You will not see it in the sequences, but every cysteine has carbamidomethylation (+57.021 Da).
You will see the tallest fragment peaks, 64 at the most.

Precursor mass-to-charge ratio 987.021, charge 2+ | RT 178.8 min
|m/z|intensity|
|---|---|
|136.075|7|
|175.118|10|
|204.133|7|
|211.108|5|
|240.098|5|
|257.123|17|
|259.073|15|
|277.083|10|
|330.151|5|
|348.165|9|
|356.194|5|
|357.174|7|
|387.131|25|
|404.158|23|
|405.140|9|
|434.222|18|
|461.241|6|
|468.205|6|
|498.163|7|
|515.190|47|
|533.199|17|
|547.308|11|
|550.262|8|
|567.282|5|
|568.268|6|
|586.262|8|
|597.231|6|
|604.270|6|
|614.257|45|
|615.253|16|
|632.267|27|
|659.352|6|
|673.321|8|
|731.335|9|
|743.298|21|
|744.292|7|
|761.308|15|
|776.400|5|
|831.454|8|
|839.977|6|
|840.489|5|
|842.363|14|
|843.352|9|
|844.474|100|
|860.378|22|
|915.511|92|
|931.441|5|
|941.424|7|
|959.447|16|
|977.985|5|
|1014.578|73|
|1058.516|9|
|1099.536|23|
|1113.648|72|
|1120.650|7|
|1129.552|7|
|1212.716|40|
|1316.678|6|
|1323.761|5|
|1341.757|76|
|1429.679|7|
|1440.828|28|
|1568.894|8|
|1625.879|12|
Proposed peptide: EM(ox)QQVDVIVAPSLLTEGK
Est. probability: 65%
Other possibilities: EM(ox)QQVDVVIAPSLLTEGK (10%)
Observed mass: 1972.027 Da
Annotation (top candidate): 204.133 (y2), 257.123 (int(QQ)), 259.073 (b2-H2O), 277.083 (b2), 356.194 (int(QQV)), 387.131 (b3-H2O), 404.158 (int(M(ox)QQ)), 405.140 (b3), 434.222 (y4), 515.190 (b4-H2O), 533.199 (b4), 547.308 (y5), 568.268 (b5-CH4SO), 604.270 (a5), 614.257 (b5-H2O), 632.267 (b5), 839.977 (y16-H2O(2+)), 844.474 (y8), 915.511 (y9), 959.447 (b8), 1014.578 (y10), 1058.516 (b9), 1129.552 (b10), 1341.757 (y13), 1440.828 (y14), 1568.894 (y15)

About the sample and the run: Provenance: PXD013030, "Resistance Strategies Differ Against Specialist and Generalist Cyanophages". The sample: organism: Synechococcus; treatment: cyanophage infection. The proteins were cleaved with trypsin. Fragmentation by HCD; spectra measured on Q Exactive.